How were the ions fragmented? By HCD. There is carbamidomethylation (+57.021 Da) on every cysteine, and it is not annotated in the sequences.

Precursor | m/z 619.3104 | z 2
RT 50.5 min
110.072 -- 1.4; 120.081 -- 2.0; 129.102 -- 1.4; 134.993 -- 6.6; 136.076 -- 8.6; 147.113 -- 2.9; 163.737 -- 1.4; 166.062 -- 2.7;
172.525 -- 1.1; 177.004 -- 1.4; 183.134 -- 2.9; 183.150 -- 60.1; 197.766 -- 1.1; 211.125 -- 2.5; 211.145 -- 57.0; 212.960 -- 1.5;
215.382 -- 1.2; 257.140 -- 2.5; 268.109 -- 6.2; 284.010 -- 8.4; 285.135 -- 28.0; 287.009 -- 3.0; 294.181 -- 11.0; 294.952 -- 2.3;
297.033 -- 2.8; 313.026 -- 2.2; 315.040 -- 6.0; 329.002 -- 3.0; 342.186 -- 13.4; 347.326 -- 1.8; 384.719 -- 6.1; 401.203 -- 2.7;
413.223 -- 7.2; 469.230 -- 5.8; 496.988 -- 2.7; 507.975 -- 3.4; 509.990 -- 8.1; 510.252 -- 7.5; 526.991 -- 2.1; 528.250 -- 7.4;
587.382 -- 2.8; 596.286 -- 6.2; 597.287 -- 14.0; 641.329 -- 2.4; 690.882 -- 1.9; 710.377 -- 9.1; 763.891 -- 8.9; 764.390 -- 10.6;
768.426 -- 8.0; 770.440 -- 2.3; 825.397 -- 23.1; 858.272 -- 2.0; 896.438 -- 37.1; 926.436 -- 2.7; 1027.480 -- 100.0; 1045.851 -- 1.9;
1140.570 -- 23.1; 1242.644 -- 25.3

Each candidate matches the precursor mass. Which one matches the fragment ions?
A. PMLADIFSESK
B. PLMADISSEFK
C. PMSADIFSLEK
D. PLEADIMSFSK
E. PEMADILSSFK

Candidate B, PLMADISSEFK. For the b and y ions, the match counts are 10 for A, 14 for B, 2 for C, 4 for D and 3 for E.

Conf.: 99%
Labelled peaks:
ion	m/z
Imm-F	120.081
y1-H2O+	129.102
y1+	147.113
a2+	183.150
b2+	211.145
y2+	294.181
b3+	342.186
b4+	413.223
y4+	510.252
b5+	528.250
y5+	597.287
b6+	641.329
y6+	710.377
y7+	825.397
y8+	896.438
b9-H2O+	926.436
y9+	1027.480
y10+	1140.570